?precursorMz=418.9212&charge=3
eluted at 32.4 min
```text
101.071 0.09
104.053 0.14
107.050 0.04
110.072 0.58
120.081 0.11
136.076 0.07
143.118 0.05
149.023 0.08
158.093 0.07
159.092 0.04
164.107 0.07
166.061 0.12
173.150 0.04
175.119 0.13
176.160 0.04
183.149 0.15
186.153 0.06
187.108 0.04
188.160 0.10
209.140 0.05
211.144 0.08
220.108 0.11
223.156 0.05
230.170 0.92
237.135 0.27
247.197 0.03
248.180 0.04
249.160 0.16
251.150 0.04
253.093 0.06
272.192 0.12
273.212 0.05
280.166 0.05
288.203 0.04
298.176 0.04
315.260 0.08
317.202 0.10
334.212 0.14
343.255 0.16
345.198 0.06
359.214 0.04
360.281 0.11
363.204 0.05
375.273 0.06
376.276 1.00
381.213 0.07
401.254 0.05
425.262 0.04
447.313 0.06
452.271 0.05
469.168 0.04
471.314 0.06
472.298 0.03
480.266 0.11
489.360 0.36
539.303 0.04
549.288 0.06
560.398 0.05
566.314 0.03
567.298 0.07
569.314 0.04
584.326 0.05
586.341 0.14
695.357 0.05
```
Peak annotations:
376.276,y1
230.170,cleaved tag
489.360,y2
272.192,y3-NH3²⁺
480.266,b2
317.202,b1
101.071,Imm-Q
567.298,b3
136.076,Imm-Y
549.288,b3-H2O
452.271,a2
695.357,b4
560.398,y3
539.303,a3
ID: [TMT6plex]-SYSQALK[TMT6plex]
Probability correct: 0.98
Other possibilities: none
Calculated mass: 1253.7385 Da | Share of listed intensity explained: 42% | Taxon: Mus musculus | Order taken from the database: none

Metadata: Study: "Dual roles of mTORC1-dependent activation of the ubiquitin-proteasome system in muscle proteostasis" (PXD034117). The sample analysed here came from Mus musculus. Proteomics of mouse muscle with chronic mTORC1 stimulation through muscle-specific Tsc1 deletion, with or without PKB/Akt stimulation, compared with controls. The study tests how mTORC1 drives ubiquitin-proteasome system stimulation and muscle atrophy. Cleavage enzyme: trypsin. Acquisition instrument: Q Exactive HF.